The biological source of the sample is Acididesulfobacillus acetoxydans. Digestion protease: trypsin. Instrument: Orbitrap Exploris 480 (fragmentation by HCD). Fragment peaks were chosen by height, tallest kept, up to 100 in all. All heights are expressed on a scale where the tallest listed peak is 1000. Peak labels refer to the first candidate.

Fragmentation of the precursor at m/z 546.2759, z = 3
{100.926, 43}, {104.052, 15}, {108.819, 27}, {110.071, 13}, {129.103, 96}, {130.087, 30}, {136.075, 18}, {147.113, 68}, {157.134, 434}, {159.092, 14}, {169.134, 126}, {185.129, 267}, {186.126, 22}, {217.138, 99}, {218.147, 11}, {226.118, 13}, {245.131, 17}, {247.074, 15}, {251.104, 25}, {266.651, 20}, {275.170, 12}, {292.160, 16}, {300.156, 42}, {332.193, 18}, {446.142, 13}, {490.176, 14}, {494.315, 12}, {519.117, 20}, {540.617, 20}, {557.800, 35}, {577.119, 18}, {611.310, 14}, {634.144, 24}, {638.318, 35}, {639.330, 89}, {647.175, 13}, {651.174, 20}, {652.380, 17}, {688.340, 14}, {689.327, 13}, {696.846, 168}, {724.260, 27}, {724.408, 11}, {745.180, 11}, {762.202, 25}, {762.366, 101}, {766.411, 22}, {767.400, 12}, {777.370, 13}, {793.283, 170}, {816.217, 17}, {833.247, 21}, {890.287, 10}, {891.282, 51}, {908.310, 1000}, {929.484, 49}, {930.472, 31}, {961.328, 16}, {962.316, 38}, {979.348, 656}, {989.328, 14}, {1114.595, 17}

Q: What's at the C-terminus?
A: The residue is lysine (K).

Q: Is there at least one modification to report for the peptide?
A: No reportable modification.

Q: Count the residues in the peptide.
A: Peptide length = 13 residues.

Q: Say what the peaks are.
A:
- 147.113: y1 +K
- 638.318: y5
- 766.411: y6 +K
- 929.484: y7 +Y
- 1114.595: y9 +GK
- 557.800: y9²⁺
- 639.330: y10²⁺ +Y
- 696.846: y11²⁺ +D
- 762.366: y12²⁺ +M
- 245.131: b2 +LM
- 129.103: y1-H2O
- 130.087: y1-NH3
- 688.340: y11-NH3²⁺
- 217.138: a2
- 104.052: imm. M
- 136.075: imm. Y

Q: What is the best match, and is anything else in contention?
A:
  LMDYGKYKYEQAK 0.99

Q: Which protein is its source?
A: Translation initiation factor IF-3 (infC, A0A8S0XAJ7), residues 44 to 56.